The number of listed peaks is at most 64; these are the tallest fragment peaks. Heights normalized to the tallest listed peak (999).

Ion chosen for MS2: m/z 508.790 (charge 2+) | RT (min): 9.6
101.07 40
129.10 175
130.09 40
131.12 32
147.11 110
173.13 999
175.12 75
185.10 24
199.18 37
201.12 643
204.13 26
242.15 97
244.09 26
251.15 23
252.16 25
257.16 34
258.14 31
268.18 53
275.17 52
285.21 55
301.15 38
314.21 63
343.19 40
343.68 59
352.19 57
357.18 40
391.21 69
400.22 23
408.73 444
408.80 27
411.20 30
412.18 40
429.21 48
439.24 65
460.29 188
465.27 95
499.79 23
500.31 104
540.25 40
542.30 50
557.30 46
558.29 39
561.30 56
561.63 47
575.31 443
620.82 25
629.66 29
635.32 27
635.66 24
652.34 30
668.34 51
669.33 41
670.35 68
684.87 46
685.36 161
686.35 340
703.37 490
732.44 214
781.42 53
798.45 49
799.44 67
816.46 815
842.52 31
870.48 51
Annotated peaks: 101.07 -> imm Q, 129.10 -> y1-18, 130.09 -> y1-17, 147.11 -> y1, 173.13 -> a2, 201.12 -> b2, 242.15 -> int. LQ, 244.09 -> int. QD, 257.16 -> y2-18, 258.14 -> y2-17, 275.17 -> y2, 301.15 -> int. DGK, 314.21 -> b3, 343.19 -> y6-18^2+, 343.68 -> y6-17^2+, 352.19 -> y6^2+, 357.18 -> int. LQD, 400.22 -> y7-17^2+, 408.73 -> y7^2+, 429.21 -> int. QDGK, 460.29 -> y4, 465.27 -> y8^2+, 499.79 -> parent-18^2+, 557.30 -> b5, 558.29 -> y5-17, 575.31 -> y5, 685.36 -> y6-18, 686.35 -> y6-17, 703.37 -> y6, 798.45 -> y7-18, 799.44 -> y7-17, 816.46 -> y7, 870.48 -> b8
Interpretation: SLLQDGKQK
Certainty: 99%
Modifications: none | Formula: C43H77N13O15 | Calculated mass: 1015.5662 Da | Intensity explained: 79% | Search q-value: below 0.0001 | Organism: Akkermansia muciniphila | Neutral mass: 1015.565 Da | Residues whose order the peaks leave open: G6-K7

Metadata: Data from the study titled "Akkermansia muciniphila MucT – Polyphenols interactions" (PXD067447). The origin of the sample is Akkermansia muciniphila ATCC BAA-835. Sample details: strain: MucT (ATCC BAA-835); material: cells; medium: basal medium; treatment: vehicle control; time: 21 h. Peptides were generated by digestion with trypsin. Spectra were recorded on Orbitrap Exploris 480 using HCD fragmentation.